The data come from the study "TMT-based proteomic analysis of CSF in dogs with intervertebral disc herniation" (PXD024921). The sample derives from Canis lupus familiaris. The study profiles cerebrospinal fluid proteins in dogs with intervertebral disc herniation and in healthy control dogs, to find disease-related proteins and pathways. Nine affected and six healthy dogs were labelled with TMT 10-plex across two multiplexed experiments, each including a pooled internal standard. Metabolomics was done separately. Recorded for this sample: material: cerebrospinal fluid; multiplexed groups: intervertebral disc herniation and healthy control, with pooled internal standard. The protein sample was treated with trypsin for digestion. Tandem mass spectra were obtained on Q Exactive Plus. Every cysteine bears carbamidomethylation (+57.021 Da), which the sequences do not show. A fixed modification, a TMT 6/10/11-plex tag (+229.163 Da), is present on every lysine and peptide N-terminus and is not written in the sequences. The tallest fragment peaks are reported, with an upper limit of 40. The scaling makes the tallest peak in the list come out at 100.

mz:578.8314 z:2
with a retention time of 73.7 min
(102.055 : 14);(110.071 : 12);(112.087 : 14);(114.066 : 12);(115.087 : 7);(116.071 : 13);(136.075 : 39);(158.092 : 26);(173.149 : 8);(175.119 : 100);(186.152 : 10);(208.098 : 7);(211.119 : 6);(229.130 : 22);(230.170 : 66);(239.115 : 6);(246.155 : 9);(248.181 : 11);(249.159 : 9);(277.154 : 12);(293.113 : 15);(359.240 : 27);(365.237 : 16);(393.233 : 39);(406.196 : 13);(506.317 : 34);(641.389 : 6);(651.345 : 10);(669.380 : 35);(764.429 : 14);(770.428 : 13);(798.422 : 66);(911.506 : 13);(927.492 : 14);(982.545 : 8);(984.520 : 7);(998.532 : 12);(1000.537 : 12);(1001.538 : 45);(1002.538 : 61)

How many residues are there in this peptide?
It contains 7 residues.

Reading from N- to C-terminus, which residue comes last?
Arginine, i.e. R.

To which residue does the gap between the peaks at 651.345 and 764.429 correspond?
Measured gap 113.084 versus residue mass 113.084: a match to leucine or isoleucine (L/I).

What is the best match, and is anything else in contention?
YLYEIAR, probability 0.99

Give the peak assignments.
y1 = 175.12 | y2 = 246.16 | y3 = 359.24 | y5 = 651.35 | y6 = 764.43 | b1 = 393.23 | b2 = 506.32 | b3 = 669.38 | b4 = 798.42 | b5 = 911.51 | b6 = 982.55 | y1-17 = 158.09 | y2-17 = 229.13 | a1 = 365.24 | a3 = 641.39 | a4 = 770.43 | LY-28 internal = 249.16 | LY internal = 277.15 | YE internal = 293.11 | LYE internal = 406.20 | immonium E = 102.06 | immonium R-17 = 112.09 | immonium Y = 136.08 | intact tag = 230.17

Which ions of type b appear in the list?
b1, b2, b3, b4, b5 and b6.

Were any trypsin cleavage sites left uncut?
No.